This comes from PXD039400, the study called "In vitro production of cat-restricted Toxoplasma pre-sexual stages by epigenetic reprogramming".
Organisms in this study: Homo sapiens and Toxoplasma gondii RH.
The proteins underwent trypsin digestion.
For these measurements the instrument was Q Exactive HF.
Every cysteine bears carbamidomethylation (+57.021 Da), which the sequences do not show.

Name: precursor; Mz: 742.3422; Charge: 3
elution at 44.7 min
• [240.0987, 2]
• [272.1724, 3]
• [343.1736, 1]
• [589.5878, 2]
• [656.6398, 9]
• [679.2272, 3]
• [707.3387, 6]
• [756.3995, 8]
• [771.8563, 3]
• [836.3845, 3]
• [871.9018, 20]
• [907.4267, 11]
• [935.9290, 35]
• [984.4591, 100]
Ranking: {"EQPGAAEEEREQDSQAPTPR": "probable"}
Mods: none; Elemental formula: C89H141N29O38; Calculated monoisotopic mass: 2223.9992 Da; Error: +2.5 ppm; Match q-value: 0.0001; Order not shown by the fragments: E1-Q2, E9-D13, S14-T18, P19-R20
Peak assignments: 240.10 -> b2-H2O, 272.17 -> y2, 656.64 -> y18^3, 707.34 -> y12^2, 756.40 -> y7, 771.86 -> y13^2, 836.38 -> y14^2, 871.90 -> y15^2, 907.43 -> y16^2, 935.93 -> y17^2, 984.46 -> y18^2